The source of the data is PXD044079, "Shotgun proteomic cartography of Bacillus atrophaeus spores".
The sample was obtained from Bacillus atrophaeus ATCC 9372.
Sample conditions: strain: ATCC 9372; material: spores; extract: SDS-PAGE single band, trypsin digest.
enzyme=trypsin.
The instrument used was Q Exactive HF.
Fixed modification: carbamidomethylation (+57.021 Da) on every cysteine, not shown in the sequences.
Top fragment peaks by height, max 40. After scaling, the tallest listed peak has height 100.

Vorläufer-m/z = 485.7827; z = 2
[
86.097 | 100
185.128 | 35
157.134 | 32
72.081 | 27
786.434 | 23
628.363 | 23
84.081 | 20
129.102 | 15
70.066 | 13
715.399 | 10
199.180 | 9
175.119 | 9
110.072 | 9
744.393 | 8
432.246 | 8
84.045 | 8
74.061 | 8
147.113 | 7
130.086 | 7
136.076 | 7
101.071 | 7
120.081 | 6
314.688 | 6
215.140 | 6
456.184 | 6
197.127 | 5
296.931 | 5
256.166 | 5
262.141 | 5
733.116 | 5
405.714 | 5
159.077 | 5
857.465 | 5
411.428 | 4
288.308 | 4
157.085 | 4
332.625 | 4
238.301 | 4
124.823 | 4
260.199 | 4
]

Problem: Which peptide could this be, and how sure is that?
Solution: LAASPVGLDK [99%]

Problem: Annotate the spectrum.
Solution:
mz,ion
86.097,Imm-L/I
185.128,b2
157.134,a2
72.081,Imm-V
786.434,y8
628.363,y6
84.081,Imm-K-NH3
129.102,y1-H2O
70.066,Imm-P
715.399,y7
432.246,y4
147.113,y1
130.086,y1-NH3
314.688,y6(2+)
197.127,PV internal
256.166,b3
262.141,y2
159.077,AS internal
857.465,y9

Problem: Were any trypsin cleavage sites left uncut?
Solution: None present.

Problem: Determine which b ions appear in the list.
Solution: b2 and b3.

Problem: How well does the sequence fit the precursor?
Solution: Calc. m/z 485.7820, error +1.4 ppm.

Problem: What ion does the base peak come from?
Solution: The ion observed at m/z 86.097 is Imm-L/I. It represents the immonium ion of leucine or isoleucine.